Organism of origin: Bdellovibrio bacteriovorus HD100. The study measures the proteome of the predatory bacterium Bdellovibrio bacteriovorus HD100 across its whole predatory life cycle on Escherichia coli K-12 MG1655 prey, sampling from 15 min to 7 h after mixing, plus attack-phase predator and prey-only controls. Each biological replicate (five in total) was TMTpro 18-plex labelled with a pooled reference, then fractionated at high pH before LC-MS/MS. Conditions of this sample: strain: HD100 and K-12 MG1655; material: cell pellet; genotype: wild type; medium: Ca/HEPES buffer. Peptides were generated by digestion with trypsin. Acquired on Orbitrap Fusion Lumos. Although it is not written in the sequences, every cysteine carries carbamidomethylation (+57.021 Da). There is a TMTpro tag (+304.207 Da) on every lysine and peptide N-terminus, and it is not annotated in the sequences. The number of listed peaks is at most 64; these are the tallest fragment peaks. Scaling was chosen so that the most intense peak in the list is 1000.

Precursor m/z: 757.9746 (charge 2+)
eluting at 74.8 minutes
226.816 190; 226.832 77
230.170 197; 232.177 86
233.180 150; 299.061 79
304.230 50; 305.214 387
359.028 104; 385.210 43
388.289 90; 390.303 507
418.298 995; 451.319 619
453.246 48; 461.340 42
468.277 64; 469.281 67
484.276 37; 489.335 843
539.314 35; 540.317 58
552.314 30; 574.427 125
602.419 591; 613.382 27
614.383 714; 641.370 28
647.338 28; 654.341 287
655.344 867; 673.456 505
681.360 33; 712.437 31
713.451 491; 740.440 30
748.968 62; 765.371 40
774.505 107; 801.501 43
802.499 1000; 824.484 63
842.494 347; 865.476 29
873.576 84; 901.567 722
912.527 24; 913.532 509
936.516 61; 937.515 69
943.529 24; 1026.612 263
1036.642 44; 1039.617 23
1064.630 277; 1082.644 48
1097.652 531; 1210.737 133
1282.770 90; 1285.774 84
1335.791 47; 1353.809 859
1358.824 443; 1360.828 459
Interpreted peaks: 305.214 tag ion; 385.210 internal-ALAE; 390.303 a1+; 418.298 b1+; 451.319 y1+; 461.340 a2+; 489.335 b2+; 574.427 a3+; 602.419 b3+; 614.383 y2+; 673.456 b4+; 713.451 y3+; 748.968 p-H2O++; 774.505 a5+; 802.499 b5+; 824.484 y4-H2O+; 842.494 y4+; 873.576 a6+; 901.567 b6+; 913.532 y5+; 1026.612 y6+; 1036.642 a7+; 1064.630 b7+; 1097.652 y7+
Rank 1: IALAEVYK
Conf.: 0.99
Not ruled out: none found
Modified residues: only the fixed ones
Mass error: -1.2 ppm
Backbone bonds with an ion: 7 of 7
Protein: Uncharacterized protein (Bd0075, Q6MRK3)
Measured neutral mass: 1513.935 Da